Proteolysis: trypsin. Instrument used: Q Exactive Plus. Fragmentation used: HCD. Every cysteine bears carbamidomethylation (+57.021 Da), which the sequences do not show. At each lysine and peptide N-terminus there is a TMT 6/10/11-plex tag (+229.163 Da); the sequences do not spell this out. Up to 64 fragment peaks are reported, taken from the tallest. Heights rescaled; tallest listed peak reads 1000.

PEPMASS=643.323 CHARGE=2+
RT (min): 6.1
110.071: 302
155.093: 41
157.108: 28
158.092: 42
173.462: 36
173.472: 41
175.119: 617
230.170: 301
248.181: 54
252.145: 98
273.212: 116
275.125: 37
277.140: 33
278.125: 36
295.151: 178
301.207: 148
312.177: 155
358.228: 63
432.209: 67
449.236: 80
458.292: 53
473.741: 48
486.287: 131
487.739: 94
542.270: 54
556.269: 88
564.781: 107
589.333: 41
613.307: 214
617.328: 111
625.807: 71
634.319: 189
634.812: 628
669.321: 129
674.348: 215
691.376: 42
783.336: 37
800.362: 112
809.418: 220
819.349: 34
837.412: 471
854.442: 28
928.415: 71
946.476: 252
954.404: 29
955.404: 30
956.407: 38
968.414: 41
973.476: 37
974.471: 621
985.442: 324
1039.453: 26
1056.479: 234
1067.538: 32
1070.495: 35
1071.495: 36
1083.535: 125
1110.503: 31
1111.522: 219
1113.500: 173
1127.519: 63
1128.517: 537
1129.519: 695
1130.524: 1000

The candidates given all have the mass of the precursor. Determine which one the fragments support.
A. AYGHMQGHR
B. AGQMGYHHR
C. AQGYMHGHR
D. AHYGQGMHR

The answer is B.

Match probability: 99%
Peak labels: 110.071 (immonium H); 157.108 (y1-H2O); 158.092 (y1-NH3); 175.119 (y1); 230.170 (cleaved tag); 273.212 (a1); 275.125 (internal HH); 295.151 (y2-NH3); 301.207 (b1); 312.177 (y2); 358.228 (b2); 432.209 (y3-NH3); 449.236 (y3); 458.292 (a3); 486.287 (b3); 487.739 (b7²⁺); 556.269 (b8²⁺); 589.333 (a4); 617.328 (b4); 634.319 (parent-H2O²⁺); 634.812 (parent-NH3²⁺); 669.321 (y5); 674.348 (b5); 783.336 (y6-NH3); 800.362 (y6); 809.418 (a6); 837.412 (b6); 928.415 (y7); 946.476 (a7); 968.414 (y8-NH3); 974.471 (b7); 985.442 (y8); 1083.535 (a8); 1111.522 (b8)